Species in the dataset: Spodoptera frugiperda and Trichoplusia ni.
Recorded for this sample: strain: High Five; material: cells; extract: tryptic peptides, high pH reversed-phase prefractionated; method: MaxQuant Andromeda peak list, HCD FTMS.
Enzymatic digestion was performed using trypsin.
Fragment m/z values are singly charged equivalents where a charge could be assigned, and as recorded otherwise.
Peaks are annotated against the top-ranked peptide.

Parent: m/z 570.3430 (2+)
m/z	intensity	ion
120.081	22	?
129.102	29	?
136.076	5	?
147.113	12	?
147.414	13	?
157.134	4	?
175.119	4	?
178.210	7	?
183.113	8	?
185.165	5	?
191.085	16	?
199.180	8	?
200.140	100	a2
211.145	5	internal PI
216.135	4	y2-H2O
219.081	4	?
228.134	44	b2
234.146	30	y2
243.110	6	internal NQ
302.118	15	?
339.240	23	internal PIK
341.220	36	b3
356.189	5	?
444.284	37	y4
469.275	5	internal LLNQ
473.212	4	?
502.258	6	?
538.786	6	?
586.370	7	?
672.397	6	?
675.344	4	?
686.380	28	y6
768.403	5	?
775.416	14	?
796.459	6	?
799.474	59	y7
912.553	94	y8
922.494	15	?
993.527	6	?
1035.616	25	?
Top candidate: NLLLNQPIKS (prob. 0.99)
Elemental formula: C51H90N14O15
Calculated mass: 1138.6710 Da
Explained intensity: 64%
Species: Trichoplusia ni
Order not shown by the fragments: N1-L2, N5-Q6, P7-I8, K9-S10